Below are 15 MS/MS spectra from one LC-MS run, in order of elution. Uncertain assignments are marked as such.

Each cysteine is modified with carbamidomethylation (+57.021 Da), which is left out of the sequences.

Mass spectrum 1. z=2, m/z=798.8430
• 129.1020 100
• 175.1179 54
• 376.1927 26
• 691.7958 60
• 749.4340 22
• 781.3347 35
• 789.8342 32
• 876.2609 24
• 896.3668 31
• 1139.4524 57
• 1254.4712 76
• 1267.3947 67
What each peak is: y1 = 175.1179 | y3 = 376.1927 | y6 = 781.3347 | y7 = 896.3668 | y9 = 1139.4524 | y10 = 1254.4712 | y11^2 = 691.7958 | precursor-18^2 = 789.8342
Putative peptide: VDKDNEDFQ[Deamidated]ESNR
Confidence in the match: 65%
Lower-ranked matches: VDKDNEDFQESN[Deamidated]R (30%)
Localization is not certain.

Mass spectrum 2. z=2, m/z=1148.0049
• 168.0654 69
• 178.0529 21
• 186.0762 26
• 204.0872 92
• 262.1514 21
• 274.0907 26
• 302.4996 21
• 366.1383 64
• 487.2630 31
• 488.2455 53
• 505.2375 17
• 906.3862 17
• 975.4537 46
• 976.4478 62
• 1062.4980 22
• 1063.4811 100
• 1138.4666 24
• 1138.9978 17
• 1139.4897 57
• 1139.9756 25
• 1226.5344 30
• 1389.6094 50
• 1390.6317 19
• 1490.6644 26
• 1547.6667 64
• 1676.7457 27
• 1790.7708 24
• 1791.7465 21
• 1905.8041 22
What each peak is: y2 = 262.1514 | y4 = 488.2455 | y8 = 976.4478 | y9 = 1063.4811 | y10 = 1226.5344 | y11 = 1389.6094 | y12 = 1490.6644 | y13 = 1547.6667 | y14 = 1676.7457 | y15 = 1790.7708 | y16 = 1905.8041 | b4 = 505.2375 | b8 = 906.3862 | precursor-18^2 = 1138.9978 | precursor-17^2 = 1139.4897
Putative peptide: FNKN[Deamidated]NEGTYYSPNYNPQ[Deamidated]SR
Confidence in the match: 60%
Lower-ranked matches: FNKNN[Deamidated]EGTYYSPNYNPQ[Deamidated]SR (15%); FN[Deamidated]KNNEGTYYSPNYNPQ[Deamidated]SR (10%); FNKN[Deamidated]NEGTYYSPN[Deamidated]YNPQSR (5%)
Localization is not certain.

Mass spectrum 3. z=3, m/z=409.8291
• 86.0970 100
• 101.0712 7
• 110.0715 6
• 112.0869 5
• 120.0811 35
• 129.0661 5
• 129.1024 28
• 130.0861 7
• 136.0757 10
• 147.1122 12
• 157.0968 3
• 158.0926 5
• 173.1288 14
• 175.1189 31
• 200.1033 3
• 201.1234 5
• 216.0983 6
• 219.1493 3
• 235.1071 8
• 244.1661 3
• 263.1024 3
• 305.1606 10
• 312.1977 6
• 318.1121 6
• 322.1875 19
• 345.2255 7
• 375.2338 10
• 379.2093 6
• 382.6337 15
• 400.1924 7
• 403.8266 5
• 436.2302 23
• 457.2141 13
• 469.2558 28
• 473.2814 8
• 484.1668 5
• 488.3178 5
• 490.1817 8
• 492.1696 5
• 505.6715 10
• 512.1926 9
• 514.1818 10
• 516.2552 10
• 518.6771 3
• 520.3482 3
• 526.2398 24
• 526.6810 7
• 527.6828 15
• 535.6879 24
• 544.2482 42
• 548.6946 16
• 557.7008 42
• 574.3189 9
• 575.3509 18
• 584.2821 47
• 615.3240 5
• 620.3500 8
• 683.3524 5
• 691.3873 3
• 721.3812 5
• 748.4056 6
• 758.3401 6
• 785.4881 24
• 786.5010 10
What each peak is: y1 = 175.1189 | y2 = 322.1875 | y3 = 379.2093 | y4 = 436.2302 | y8^2 = 514.1818 | y9^2 = 557.7008 | b2 = 201.1234 | y1-17 = 158.0926 | y2-17 = 305.1606 | y8-17^2 = 505.6715 | y9-18^2 = 548.6946 | a2 = 173.1288 | precursor-18^3 = 403.8266 | Imm-L/I = 86.0970 | Imm-R-17 = 112.0869 | Imm-F = 120.0811 | Imm-Y = 136.0757
Putative peptide: LSYTCEGGFR and a calcium ion in place of two protons (+37.947 Da), position not fixed by the fragments
Confidence in the match: 90%
Lower-ranked matches: n/a

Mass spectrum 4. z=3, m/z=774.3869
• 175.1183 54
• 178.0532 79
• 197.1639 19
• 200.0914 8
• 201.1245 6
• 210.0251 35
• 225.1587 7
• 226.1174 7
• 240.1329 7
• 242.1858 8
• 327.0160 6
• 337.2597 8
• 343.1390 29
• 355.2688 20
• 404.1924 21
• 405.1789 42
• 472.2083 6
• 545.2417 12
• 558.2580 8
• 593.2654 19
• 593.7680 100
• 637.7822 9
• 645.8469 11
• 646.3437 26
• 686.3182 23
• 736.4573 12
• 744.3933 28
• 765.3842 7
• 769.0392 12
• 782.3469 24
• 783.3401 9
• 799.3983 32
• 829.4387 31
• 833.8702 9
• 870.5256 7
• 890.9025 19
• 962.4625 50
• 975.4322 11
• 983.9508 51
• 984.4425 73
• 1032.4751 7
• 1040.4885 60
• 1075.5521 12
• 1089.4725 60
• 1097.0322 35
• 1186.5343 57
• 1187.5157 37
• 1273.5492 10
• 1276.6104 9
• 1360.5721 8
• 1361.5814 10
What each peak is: y1 = 175.1183 | y5 = 558.2580 | y6 = 686.3182 | y7 = 799.3983 | y8 = 962.4625 | y9 = 1075.5521 | y11 = 1276.6104 | y15^2 = 890.9025 | y17^2 = 983.9508 | y18^2 = 1040.4885 | y19^2 = 1097.0322 | b2 = 242.1858 | b3 = 355.2688 | y17-17^2 = 975.4322 | b2-17 = 225.1587 | b3-18 = 337.2597
Putative peptide: KLISVDTEHSNIYLQNGPDR with a sodium ion in place of a proton (+21.982 Da); the site is not settled
Confidence in the match: 90%
Lower-ranked matches: n/a

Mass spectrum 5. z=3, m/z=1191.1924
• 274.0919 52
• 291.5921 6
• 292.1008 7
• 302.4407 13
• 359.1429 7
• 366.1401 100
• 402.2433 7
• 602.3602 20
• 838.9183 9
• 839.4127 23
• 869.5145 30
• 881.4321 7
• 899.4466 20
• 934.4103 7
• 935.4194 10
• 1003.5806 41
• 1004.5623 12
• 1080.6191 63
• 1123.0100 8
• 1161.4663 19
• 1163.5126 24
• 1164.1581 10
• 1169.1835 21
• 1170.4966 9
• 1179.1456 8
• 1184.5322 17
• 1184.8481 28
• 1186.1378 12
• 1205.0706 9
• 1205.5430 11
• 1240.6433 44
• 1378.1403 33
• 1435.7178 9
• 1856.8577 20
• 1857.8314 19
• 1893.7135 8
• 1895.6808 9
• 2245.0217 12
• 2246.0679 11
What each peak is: y4 = 402.2433 | y6 = 602.3602 | y9 = 869.5145 | y11 = 1080.6191 | y12 = 1240.6433 | y17^2 = 838.9183 | y24^2 = 1205.0706 | b9 = 1161.4663 | b16 = 1893.7135 | precursor-64^3 = 1169.1835 | precursor-18^3 = 1184.5322 | precursor-17^3 = 1184.8481 | y17^2 isotope = 839.4127
Putative peptide: QCRPNGM[Oxidation]WDGETAVCDNGAGHCPNPGISLGAVR isolated at M+2
Confidence in the match: 25%
Lower-ranked matches: QCRPNGM[Oxidation]WDGETAVCDN[Deamidated]GAGHCPNPGISLGAVR isolated at M+1 (20%); QCRPNGMW[Oxidation]DGETAVCDNGAGHCPNPGISLGAVR isolated at M+2 (10%); another sequence or form (45%)

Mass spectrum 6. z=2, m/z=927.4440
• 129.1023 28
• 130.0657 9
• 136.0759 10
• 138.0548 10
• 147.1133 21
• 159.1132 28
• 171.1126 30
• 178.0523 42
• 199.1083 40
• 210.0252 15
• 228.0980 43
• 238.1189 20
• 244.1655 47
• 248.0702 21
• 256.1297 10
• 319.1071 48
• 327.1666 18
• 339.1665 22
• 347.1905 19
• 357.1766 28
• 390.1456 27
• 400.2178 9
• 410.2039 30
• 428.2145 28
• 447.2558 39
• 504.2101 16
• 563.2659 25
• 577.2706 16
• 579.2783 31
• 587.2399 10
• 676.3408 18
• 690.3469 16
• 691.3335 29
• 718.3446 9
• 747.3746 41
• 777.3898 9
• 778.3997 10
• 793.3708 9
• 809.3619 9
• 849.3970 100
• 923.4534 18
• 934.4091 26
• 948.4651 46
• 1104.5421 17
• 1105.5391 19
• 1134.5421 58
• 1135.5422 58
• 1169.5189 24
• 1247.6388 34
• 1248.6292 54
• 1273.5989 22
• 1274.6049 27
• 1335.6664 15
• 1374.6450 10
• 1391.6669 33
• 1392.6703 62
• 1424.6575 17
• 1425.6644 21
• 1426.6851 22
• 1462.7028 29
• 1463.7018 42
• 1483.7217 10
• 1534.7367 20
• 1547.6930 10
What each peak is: no assignments
Putative peptide: no confident match

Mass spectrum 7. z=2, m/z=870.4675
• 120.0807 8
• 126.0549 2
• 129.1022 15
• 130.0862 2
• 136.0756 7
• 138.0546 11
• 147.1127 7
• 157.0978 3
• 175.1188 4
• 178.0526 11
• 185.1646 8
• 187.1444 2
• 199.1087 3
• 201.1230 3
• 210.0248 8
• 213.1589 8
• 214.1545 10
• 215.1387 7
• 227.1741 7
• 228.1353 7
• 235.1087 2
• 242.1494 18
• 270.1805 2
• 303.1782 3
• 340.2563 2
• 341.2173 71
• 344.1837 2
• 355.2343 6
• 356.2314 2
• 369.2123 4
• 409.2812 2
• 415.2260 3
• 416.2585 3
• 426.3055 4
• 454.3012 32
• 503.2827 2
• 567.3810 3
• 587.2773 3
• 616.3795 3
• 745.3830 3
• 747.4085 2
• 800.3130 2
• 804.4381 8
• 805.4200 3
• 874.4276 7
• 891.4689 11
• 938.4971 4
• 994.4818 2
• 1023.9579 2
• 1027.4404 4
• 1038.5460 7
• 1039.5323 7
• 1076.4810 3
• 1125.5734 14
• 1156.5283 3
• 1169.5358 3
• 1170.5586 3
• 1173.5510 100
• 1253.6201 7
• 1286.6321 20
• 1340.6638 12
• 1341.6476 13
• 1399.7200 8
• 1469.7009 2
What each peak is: y1 = 147.1127 | y4 = 503.2827 | y6 = 745.3830 | y7 = 874.4276 | y9 = 1173.5510 | y9^2 = 587.2773 | y10 = 1286.6321 | y11 = 1399.7200 | b2 = 213.1589 | b3 = 341.2173 | b4 = 454.3012 | b5 = 567.3810 | y1-18 = 129.1022 | y1-17 = 130.0862 | y3-18 = 356.2314 | y9-17 = 1156.5283 | y13-17^2 = 805.4200 | a2 = 185.1646 | a4 = 426.3055 | int QI-28 = 214.1545 | int IL = 227.1741 | int VQ = 228.1353 | int QI = 242.1494 | int QIL = 355.2343
Putative peptide: IVQILPW[Oxidation]EQNEQVK
Confidence in the match: 75%
Lower-ranked matches: another sequence or form (25%)

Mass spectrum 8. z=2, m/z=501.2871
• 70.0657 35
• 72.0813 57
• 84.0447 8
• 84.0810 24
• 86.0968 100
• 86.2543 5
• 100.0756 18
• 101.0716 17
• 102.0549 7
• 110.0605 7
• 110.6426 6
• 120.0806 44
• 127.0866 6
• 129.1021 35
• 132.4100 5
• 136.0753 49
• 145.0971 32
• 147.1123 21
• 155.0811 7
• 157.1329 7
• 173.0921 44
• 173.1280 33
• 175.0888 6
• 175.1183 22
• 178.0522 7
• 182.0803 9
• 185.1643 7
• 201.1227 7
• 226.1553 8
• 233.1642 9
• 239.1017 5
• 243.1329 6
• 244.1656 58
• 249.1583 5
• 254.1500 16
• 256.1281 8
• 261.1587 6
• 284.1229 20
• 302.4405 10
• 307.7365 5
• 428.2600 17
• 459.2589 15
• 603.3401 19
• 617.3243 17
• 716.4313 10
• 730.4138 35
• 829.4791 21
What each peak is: y1 = 147.1123 | y2 = 244.1656 | y5 = 617.3243 | y6 = 730.4138 | y7 = 829.4791 | b2 = 173.0921 | y1-18 = 129.1021 | y2-18 = 226.1553 | b2-18 = 155.0811 | b3-18 = 254.1500 | a2 = 145.0971 | int TV-28 = 173.1280 | int TV = 201.1227 | Imm-P = 70.0657 | Imm-V = 72.0813 | Imm-K-17 = 84.0810 | Imm-L/I = 86.0968 | Imm-Y = 136.0753
Putative peptide: ATVLN[Ammonia-loss]YLPK
Confidence in the match: 70%
Lower-ranked matches: another sequence or form (30%)

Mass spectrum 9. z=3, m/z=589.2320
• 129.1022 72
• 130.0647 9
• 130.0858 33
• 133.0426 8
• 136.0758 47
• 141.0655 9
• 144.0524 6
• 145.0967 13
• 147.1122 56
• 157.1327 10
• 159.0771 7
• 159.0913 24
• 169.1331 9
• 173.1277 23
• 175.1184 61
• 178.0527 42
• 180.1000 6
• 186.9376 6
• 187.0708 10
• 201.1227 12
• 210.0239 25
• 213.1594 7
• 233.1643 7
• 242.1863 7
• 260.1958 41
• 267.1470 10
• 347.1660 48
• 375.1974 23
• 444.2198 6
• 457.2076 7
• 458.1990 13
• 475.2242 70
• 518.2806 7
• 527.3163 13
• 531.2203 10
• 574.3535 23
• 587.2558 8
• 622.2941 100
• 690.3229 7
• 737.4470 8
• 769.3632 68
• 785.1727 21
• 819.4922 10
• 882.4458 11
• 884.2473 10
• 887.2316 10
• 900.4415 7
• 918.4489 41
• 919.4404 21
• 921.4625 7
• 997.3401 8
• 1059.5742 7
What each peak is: y1 = 175.1184 | y3 = 347.1660 | y4 = 475.2242 | y5 = 622.2941 | y6 = 769.3632 | y7 = 882.4458 | b2 = 187.0708 | b7 = 785.1727 | b8 = 884.2473 | y4-18 = 457.2076 | y4-17 = 458.1990 | a2 = 159.0771 | Imm-C(cam) = 133.0426
Putative peptide: GECQAEGVLFFQGDR with an iron(III) ion in place of three protons (+52.911 Da); the site is not settled
Confidence in the match: 90%
Lower-ranked matches: n/a

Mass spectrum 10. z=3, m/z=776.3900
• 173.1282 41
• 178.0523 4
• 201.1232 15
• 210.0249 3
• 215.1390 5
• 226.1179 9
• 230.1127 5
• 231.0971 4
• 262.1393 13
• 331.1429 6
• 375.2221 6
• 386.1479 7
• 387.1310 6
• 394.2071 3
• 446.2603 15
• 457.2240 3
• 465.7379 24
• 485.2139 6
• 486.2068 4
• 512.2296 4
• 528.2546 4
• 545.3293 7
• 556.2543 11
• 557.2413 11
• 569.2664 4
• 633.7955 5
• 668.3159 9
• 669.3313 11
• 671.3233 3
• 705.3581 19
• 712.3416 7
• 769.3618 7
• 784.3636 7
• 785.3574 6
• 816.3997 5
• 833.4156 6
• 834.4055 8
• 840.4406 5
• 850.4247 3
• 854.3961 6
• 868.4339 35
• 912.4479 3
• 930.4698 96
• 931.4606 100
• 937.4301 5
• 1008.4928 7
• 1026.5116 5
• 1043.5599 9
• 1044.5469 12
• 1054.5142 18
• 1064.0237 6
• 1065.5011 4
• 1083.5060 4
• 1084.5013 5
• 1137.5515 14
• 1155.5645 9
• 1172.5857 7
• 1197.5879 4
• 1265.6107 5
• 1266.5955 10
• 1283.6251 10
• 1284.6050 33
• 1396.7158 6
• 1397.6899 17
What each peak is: y2 = 262.1393 | y3 = 375.2221 | y4 = 446.2603 | y5 = 545.3293 | y6 = 705.3581 | y7 = 833.4156 | y8 = 930.4698 | y8^2 = 465.7379 | y9 = 1043.5599 | y10 = 1172.5857 | y18^2 = 1064.0237 | b2 = 201.1232 | b6 = 712.3416 | b7 = 769.3618 | b8 = 868.4339 | b9 = 1054.5142 | b10 = 1155.5645 | b11 = 1284.6050 | b12 = 1397.6899 | y7-17 = 816.3997 | y8-18 = 912.4479 | y8-17^2 = 457.2240 | b8-18 = 850.4247 | b10-18 = 1137.5515 | b11-18 = 1266.5955 | b11-18^2 = 633.7955 | a2 = 173.1282 | a8 = 840.4406 | a9 = 1026.5116 | int IT = 215.1390 | int PQ = 226.1179 | int TQ[Deamidated] = 231.0971 | int CVA = 331.1429 | int PQC = 386.1479 | int PQCV = 485.2139 | int TCIH = 512.2296 | int PQCVA = 556.2543
Putative peptide: SITCIHGVWTQ[Deamidated]LPQCVAIDK
Confidence in the match: 95%
Lower-ranked matches: n/a

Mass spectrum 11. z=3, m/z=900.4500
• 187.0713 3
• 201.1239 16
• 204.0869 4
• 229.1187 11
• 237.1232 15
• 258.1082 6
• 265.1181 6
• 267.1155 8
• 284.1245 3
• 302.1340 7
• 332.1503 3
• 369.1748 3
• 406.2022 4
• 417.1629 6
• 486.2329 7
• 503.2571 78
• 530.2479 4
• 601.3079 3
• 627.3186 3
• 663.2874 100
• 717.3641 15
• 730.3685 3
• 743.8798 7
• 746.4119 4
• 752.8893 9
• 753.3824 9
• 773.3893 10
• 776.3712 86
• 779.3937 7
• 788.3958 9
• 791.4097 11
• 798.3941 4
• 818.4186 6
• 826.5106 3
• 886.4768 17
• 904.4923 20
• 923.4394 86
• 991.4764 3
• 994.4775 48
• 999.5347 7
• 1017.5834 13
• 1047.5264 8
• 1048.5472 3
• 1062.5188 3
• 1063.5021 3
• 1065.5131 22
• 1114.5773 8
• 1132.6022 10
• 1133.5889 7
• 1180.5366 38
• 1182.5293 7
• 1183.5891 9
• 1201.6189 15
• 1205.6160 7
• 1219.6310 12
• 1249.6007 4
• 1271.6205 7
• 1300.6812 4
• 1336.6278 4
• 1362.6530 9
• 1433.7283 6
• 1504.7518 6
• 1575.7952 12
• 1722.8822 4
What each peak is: no assignments
Putative peptide: unidentified

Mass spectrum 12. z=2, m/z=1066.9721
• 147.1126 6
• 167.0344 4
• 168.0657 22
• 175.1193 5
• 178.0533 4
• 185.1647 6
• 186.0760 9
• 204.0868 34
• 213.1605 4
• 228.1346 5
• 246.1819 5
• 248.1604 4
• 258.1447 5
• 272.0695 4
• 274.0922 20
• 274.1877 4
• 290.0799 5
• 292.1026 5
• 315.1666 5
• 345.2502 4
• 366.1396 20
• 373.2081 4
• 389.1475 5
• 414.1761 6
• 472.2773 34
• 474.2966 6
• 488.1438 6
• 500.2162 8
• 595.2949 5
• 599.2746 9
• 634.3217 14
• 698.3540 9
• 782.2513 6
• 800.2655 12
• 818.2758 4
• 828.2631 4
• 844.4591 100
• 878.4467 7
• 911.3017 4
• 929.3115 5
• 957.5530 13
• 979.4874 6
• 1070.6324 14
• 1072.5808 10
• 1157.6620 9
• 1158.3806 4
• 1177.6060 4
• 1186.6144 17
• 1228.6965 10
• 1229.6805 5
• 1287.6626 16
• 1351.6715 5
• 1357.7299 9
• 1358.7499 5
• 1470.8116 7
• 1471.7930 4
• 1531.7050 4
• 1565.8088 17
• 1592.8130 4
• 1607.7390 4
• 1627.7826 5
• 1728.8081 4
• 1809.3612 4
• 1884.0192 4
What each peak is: y1 = 147.1126 | y2 = 246.1819 | y3 = 345.2502 | y4 = 474.2966 | y5 = 634.3217 | y7 = 844.4591 | y8 = 957.5530 | y9 = 1072.5808 | y10 = 1186.6144 | y11 = 1287.6626 | y14 = 1627.7826 | y15 = 1728.8081 | b2 = 290.0799 | b2-18 = 272.0695 | b4-18 = 488.1438 | b7-18 = 828.2631 | b8-18 = 929.3115 | b10-18 = 1158.3806 | int CEV = 389.1475 | int PICE = 500.2162 | int PICEVV = 698.3540
Putative peptide: ECDTD[Dehydrated]GWTNDIPICEVVK
Confidence in the match: 80%
Lower-ranked matches: another sequence or form (20%)

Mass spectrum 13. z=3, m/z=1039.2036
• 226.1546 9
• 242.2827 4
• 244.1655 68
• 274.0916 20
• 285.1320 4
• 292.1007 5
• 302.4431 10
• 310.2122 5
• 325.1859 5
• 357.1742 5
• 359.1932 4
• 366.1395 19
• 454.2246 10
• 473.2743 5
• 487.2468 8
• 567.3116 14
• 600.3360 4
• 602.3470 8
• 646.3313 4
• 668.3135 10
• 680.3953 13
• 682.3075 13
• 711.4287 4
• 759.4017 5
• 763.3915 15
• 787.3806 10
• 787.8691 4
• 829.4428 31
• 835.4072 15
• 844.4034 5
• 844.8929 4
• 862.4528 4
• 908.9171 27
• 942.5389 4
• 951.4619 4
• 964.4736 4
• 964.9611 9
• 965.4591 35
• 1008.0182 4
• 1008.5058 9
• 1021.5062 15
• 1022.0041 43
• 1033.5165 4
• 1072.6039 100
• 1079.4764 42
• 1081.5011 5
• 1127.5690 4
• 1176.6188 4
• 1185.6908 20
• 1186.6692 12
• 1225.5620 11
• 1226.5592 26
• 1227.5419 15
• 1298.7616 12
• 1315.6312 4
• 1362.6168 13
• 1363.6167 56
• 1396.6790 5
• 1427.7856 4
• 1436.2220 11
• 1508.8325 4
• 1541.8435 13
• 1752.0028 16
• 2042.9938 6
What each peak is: y2 = 244.1655 | y3 = 359.1932 | y4 = 487.2468 | y5 = 600.3360 | y6 = 763.3915 | y7 = 862.4528 | y9 = 1072.6039 | y10 = 1185.6908 | y11 = 1298.7616 | y13 = 1541.8435 | y15 = 1752.0028 | b7 = 835.4072 | b8 = 964.4736 | b9 = 1079.4764 | b10 = 1226.5592 | b11 = 1363.6167 | b11^2 = 682.3075 | b13^2 = 787.3806 | b14^2 = 844.4034 | b15^2 = 908.9171 | b16^2 = 965.4591 | b17 = 2042.9938 | b17^2 = 1022.0041 | b20^2 = 1176.6188 | b24^2 = 1436.2220 | y2-18 = 226.1546 | int FH = 285.1320 | int PLV = 310.2122 | int PLN = 325.1859 | int LNE = 357.1742 | int PLVY = 473.2743 | int PLNEL = 567.3116 | int PLNELI = 680.3953
Putative peptide: FRVVSMDEN[Deamidated]FHPLNELIPLVYIQDPK isolated at M+1
Confidence in the match: 90%
Lower-ranked matches: n/a

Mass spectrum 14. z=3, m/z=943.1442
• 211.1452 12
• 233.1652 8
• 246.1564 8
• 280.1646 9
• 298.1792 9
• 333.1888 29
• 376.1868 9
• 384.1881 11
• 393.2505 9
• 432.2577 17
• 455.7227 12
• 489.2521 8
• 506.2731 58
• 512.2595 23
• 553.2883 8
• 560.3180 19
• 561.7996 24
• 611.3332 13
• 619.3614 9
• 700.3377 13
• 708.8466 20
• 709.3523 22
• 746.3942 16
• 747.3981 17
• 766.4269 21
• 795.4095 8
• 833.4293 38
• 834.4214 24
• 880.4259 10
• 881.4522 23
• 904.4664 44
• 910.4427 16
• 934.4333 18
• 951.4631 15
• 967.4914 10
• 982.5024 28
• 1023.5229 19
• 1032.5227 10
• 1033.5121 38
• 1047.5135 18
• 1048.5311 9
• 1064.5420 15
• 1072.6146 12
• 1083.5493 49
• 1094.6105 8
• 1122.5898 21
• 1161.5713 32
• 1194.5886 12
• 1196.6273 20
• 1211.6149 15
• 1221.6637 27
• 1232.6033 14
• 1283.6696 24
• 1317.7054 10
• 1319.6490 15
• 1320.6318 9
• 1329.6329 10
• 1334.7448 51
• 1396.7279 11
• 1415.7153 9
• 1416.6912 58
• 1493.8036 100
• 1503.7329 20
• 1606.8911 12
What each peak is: y2 = 246.1564 | y3 = 333.1888 | y4 = 432.2577 | y5 = 560.3180 | y6 = 746.3942 | y7 = 833.4293 | y8 = 904.4664 | y9 = 1033.5121 | y10 = 1161.5713 | y11 = 1232.6033 | y12 = 1319.6490 | y13 = 1416.6912 | y13^2 = 708.8466 | y14 = 1503.7329 | b3 = 376.1868 | b7 = 880.4259 | b8 = 951.4631 | b9 = 1064.5420 | b10 = 1211.6149 | b6-17 = 700.3377 | b8-17 = 934.4333 | b9-17 = 1047.5135 | b10-17 = 1194.5886 | int LSP-18 = 280.1646 | int LSP = 298.1792 | int PSAQ = 384.1881 | y13^2 isotope = 709.3523
Putative peptide: IDFLNNYALFLSPSAQQ[Deamidated]ASWQVSAR
Confidence in the match: 80%
Lower-ranked matches: IDFLNNYALFLSPSAQ[Deamidated]QASWQVSAR (15%)
Localization is not certain.

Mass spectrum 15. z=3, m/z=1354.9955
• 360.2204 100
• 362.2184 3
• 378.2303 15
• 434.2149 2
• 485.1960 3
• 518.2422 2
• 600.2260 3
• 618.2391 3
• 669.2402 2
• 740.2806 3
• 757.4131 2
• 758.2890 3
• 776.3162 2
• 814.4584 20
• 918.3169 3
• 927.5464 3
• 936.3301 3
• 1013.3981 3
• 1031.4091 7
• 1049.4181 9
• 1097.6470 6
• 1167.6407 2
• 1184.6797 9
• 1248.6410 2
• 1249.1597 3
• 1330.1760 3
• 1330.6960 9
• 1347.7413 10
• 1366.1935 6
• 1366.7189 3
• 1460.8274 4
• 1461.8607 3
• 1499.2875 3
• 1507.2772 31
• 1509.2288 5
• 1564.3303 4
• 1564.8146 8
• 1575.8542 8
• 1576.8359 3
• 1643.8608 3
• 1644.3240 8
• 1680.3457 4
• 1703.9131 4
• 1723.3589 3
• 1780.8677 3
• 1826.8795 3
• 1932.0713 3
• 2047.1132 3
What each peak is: y3 = 434.2149 | y7 = 814.4584 | y8 = 927.5464 | y10 = 1097.6470 | y11 = 1184.6797 | y12 = 1347.7413 | y13 = 1460.8274 | y14 = 1575.8542 | y17 = 1932.0713 | y18 = 2047.1132 | y21^2 = 1167.6407 | y22^2 = 1249.1597 | y23^2 = 1330.6960 | y24^2 = 1366.1935 | y27^2 = 1564.3303 | y28^2 = 1644.3240 | y30^2 = 1723.3589 | y31^2 = 1780.8677 | b7 = 618.2391 | b9 = 776.3162 | b10 = 936.3301 | b11 = 1049.4181 | b6-18 = 485.1960 | b7-18 = 600.2260 | b9-18 = 758.2890 | b10-18 = 918.3169 | b11-18 = 1031.4091 | int PWAY = 518.2422
Putative peptide: SGAGTEDSACIPWAYYSTVDQ[Deamidated]VKDLYSGLIGPLIVCR
Confidence in the match: 90%
Lower-ranked matches: n/a

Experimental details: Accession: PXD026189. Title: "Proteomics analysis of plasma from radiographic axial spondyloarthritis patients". Sample species: Homo sapiens. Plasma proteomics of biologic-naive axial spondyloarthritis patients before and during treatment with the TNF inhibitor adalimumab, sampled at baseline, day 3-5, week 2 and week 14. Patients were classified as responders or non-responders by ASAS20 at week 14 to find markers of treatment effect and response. Experimental condition: material: depleted plasma; time: baseline; treatment: none (pre-treatment); clinical group: axial spondyloarthritis, responder. Peptides were generated by digestion with trypsin. Run on Q Exactive HF.